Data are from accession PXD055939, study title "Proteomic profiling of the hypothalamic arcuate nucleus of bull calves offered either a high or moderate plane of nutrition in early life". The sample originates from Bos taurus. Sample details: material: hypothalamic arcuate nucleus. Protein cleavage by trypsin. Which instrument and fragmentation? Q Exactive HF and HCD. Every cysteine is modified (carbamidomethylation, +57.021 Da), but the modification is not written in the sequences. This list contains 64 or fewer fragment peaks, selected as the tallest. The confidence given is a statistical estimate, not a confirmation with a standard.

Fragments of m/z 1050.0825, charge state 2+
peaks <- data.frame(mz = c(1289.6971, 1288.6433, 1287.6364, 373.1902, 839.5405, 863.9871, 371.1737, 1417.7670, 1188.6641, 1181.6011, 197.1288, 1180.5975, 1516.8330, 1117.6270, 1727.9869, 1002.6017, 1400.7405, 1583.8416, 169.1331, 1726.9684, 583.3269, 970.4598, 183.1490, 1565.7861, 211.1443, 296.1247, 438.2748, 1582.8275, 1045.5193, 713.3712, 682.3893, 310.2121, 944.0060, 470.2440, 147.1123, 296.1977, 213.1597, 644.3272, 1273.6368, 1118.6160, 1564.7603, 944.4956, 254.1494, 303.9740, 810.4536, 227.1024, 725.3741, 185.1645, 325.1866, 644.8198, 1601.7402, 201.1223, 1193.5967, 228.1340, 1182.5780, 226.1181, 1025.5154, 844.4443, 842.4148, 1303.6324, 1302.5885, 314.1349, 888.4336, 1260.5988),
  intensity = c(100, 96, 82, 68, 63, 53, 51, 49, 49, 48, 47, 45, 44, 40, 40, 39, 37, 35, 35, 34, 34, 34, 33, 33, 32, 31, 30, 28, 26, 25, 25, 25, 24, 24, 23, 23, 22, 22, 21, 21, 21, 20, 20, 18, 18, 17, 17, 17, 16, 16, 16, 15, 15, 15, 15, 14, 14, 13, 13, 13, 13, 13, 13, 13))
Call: VLCPIVQTADYPINLAAIK (high)
Calculated monoisotopic mass: 2098.1496 Da
Error: +0.4 ppm
Share of listed intensity explained: 44%
Backbone bonds with an ion: 11 of 18
Marked peaks: y1 = 147.1123; y8 = 839.5405; y9 = 1002.6017; y10 = 1117.6270; y11 = 1188.6641; y12 = 1289.6971; y13 = 1417.7670; y14 = 1516.8330; y16 = 1726.9684; y16^2+ = 863.9871; y17^2+ = 944.0060; b2 = 213.1597; b3 = 373.1902; b4 = 470.2440; b5 = 583.3269; b6 = 682.3893; b7 = 810.4536; y13-NH3 = 1400.7405; a2 = 185.1645; internal-PIV = 310.2121; internal-PIN = 325.1866; internal-LCP = 371.1737